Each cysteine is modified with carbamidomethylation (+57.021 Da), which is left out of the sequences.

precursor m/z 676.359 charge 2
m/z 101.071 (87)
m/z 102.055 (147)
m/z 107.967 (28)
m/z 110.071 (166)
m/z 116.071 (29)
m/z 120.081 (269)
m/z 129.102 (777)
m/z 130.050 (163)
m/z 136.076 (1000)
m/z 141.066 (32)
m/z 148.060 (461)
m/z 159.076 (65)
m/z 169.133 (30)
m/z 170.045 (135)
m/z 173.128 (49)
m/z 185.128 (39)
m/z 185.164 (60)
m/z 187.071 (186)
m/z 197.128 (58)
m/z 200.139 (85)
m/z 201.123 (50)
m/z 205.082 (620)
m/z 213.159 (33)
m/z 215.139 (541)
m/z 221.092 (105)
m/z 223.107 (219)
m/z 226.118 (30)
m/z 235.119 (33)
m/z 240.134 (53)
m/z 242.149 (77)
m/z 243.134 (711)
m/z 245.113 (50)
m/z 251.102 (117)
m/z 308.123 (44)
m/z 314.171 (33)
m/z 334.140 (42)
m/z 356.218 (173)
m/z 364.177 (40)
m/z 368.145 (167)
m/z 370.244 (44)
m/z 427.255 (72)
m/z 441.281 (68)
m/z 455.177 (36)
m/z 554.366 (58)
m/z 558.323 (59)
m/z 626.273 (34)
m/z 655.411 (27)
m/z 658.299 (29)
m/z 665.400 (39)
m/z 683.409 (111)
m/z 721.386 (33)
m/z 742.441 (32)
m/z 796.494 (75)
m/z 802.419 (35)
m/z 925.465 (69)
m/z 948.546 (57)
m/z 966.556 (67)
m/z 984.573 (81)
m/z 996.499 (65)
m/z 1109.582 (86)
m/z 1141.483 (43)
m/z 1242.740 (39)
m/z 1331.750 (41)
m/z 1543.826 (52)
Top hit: IELAKQITSYGE
Assignment confidence: 99%
Matched intensity: 70%
Protein match: T-complex protein 1 subunit theta (CCT8, P50990)
Organism: Homo sapiens
Measured neutral mass: 1350.703 Da
Order taken from the database: I1-E2, K5-Q6
Assigned peaks: Q immonium (101.071), E immonium (102.055), y1-H2O (130.050), Y immonium (136.076), y1 (148.060), int. LA (185.128), y2-H2O (187.071), int. AK (200.139), y2 (205.082), a2 (215.139), int. YG (221.092), int. SY-CO (223.107), int. QI (242.149), b2 (243.134), int. SY (251.102), int. SYG (308.123), int. ELA (314.171), b3 (356.218), y3 (368.145), int. KQI (370.244), b4 (427.255), int. LAKQ (441.281), y4 (455.177), a6 (655.411), b6-H2O (665.400), b6 (683.409), b7 (796.494), y8 (925.465), b9-H2O (966.556), b9 (984.573), y9 (996.499), y10 (1109.582)

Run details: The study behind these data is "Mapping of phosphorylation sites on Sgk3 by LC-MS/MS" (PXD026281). The biological source of the sample is Homo sapiens. Experimental condition: strain: HEK 293T cells (expression host); material: purified recombinant Sgk3 protein; extract: GluC digest. Proteins were digested with Glu-C. Spectra from Q Exactive. Note that fragments of known charge are reported as if singly charged.